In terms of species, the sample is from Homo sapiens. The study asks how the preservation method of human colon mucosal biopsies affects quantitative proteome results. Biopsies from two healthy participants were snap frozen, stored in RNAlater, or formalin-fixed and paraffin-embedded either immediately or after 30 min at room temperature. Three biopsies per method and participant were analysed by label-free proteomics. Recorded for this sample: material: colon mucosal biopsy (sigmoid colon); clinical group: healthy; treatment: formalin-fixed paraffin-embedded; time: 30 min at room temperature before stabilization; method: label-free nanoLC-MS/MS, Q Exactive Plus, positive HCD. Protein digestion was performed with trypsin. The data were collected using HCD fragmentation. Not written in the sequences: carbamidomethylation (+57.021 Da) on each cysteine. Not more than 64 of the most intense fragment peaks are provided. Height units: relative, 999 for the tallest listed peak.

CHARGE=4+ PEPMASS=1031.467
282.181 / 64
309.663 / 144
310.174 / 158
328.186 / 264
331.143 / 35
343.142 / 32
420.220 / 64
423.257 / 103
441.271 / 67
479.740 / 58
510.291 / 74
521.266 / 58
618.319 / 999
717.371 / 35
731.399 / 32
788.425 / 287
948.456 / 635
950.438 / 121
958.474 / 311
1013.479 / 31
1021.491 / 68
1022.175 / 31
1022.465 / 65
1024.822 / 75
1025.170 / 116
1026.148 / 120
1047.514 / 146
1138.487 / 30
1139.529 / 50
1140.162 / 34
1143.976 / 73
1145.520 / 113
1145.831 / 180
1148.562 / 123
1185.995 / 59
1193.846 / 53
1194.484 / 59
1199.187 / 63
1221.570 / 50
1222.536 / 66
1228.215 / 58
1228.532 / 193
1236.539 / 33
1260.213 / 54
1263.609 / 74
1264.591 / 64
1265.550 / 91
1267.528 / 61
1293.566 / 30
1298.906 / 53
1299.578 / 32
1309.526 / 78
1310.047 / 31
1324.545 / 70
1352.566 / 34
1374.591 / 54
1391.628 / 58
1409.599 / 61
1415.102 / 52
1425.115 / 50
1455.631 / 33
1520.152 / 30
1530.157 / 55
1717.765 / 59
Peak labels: 420.22 y4, 521.27 y5 +T, 618.32 y6 +P, 309.66 y6^2, 731.40 y7 +L, 788.43 y8 +G, 948.46 y9 +C, 1047.51 y10 +V, 1148.56 y11 +T, 1263.61 y12 +D, 1717.77 y31^2, 1145.52 y31^3, 1265.55 y34^3 +LSC, 328.19 b3 +EVV, 441.27 b4 +L, 1013.48 b10, 310.17 b3-H2O, 423.26 b4-H2O, 510.29 b5-H2O, 331.14 int. CGL
Top candidate: EVVLSCPNGGSLTHTYTHIESCQCQDTVCGLPTGTSR with an M+1 precursor, high, 85%
Elemental formula: C168H269N51O62S4; Bonds covered: 13 of 36; Protein: Mucin-2 (MUC2, Q02817); Stretches of unproven order: E1-V3, S5-C6, P7-G10, S11-Q25, G34-R37